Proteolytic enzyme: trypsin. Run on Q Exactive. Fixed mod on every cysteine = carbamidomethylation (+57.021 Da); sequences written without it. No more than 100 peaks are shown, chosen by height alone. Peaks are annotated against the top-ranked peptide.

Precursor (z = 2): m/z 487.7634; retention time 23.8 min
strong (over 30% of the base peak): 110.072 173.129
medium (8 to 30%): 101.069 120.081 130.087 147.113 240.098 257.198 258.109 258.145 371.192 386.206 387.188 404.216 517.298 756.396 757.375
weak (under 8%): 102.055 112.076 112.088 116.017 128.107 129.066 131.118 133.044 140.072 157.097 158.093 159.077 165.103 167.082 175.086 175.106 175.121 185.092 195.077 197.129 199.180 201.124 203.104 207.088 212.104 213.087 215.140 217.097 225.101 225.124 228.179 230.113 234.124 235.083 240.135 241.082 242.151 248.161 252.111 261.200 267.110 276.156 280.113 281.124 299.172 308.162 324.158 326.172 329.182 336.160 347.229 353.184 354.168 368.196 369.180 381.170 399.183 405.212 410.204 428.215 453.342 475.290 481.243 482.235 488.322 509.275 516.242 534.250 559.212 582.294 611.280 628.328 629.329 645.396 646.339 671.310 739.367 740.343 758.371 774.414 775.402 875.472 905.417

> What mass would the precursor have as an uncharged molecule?
First m/z − 1.00728, then × 2: 973.512 Da.

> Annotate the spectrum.
y1 at 147.113, y2 at 276.156, y3 at 404.216, y4 at 517.298, y5 at 646.339, b2 at 201.124, b3 at 329.182, y1-NH3 at 130.087, y2-H2O at 258.145, y3-H2O at 386.206, y3-NH3 at 387.188, y5-H2O at 628.328, y6-H2O at 756.396, y6-NH3 at 757.375, a2 at 173.129, int. QE-CO at 230.113, int. QE-H2O at 240.098, int. LQ at 242.151, int. QE at 258.109, int. LQE-H2O at 353.184, int. LQE at 371.192, imm E at 102.055, y5-H2O iso1 at 629.329

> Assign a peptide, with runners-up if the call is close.
SLQEIQEK (prob. 0.99)
Likely also present: HNFCFSHETER/3 at m/z 488.54, with y1 at 175.121, b2 at 252.111, y3 at 405.212, y4 at 534.250, b4 at 559.212, y5 at 671.310, y7 at 905.417